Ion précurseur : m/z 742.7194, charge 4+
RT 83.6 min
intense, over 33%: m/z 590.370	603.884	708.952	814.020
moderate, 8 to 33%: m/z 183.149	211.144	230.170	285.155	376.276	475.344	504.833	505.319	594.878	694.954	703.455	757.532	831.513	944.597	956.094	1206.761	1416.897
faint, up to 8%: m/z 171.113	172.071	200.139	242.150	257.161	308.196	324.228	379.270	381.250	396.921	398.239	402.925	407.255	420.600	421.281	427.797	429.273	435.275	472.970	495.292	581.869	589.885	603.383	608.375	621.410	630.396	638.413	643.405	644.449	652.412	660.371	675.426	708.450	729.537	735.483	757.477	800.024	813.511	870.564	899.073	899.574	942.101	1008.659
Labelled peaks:
internal IG 171.11
internal GN 172.07
internal LP-CO 183.15
internal LP 211.14
whole tag 230.17
internal LQ 242.15
internal IGN 285.16
internal LPP 308.20
internal LPI 324.23
y1 376.28
b3++ 379.27
internal PIIG 381.25
internal IIGN 398.24
y5-H2O++ 407.26
internal PLPI 421.28
b4++ 427.80
y2 475.34
internal PIIGN 495.29
b6++ 504.83
y3 590.37
b8-H2O++ 594.88
b8++ 603.88
internal PIIGNI 608.38
b9-H2O++ 643.41
b2 644.45
b9++ 652.41
y4 703.46
b10++ 708.95
a3 729.54
b11++ 757.48
b3 757.53
b12++ 814.02
y5 831.51
b13++ 870.56
b14++ 899.07
b14++ 13C 899.57
y6 944.60
b15++ 956.09
b6 1008.66
b8 1206.76
b10 1416.90
Putative peptide: [TMT6plex]-GK[TMT6plex]LPPGPTPLPIIGNILQIDVK[TMT6plex]
Confidence: 0.99
Calculated monoisotopic mass: 2966.8505 Da
Mass error: -0.7 ppm
Explained intensity: 84%
Backbone bonds with an ion: 18 of 21
Observed mass: 2966.848 Da
Order not fixed by the main ion series: G1-K2, P5-G6, P7-T8

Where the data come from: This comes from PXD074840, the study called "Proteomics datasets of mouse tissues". The analysed material came from Mus musculus. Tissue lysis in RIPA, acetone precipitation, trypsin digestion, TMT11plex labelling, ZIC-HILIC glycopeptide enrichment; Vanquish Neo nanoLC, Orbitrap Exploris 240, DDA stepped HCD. Cleaved with trypsin. Instrument = Orbitrap Exploris 240; fragmentation = HCD.